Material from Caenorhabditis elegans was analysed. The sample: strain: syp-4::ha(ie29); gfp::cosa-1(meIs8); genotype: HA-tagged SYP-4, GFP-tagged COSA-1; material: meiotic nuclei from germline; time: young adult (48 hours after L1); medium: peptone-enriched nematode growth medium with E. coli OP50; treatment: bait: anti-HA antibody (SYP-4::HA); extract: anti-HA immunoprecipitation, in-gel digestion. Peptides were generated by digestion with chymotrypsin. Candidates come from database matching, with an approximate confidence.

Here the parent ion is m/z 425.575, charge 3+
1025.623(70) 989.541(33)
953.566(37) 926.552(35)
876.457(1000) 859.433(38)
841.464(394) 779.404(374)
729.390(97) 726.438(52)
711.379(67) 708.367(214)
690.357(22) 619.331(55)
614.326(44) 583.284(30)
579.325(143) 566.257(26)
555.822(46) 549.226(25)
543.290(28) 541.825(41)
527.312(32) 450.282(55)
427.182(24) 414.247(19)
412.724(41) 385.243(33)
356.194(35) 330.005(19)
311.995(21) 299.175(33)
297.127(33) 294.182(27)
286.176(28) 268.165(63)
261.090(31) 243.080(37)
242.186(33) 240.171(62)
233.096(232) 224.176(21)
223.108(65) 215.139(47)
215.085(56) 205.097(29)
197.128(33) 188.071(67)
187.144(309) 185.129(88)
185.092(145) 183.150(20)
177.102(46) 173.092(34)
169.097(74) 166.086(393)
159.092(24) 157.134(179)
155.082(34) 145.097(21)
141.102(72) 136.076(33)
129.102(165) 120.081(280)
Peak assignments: 166.086 = y1, 294.182 = y2, 450.282 = y3, 579.325 = y4, 708.367 = y5, 779.404 = y6, 876.457 = y7, 989.541 = y8, 185.129 = b2, 286.176 = b3, 690.357 = y5-H2O, 859.433 = y7-NH3, 268.165 = b3-H2O, 157.134 = a2, 141.102 = PA-CO internal, 145.097 = AT-CO internal, 155.082 = AT-H2O internal, 169.097 = PA internal, 173.092 = AT internal, 187.144 = TL-CO internal, 197.128 = TL-H2O internal, 215.139 = TL internal, 414.247 = ERK internal, 427.182 = PAEE internal, 543.290 = EERK internal, 583.284 = PAEER internal, 711.379 = PAEERK internal, 120.081 = imm F
Putative peptide: LATLPAEERKF
Probability correct: 99%
Modifications: none | Molecular formula: C58H95N15O17 | Calculated mass: 1273.7030 Da | Explained intensity: 63% | Cleavages seen: 9 of 10 | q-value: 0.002 | Protein's organism: Caenorhabditis elegans | Precursor neutral mass: 1273.703 Da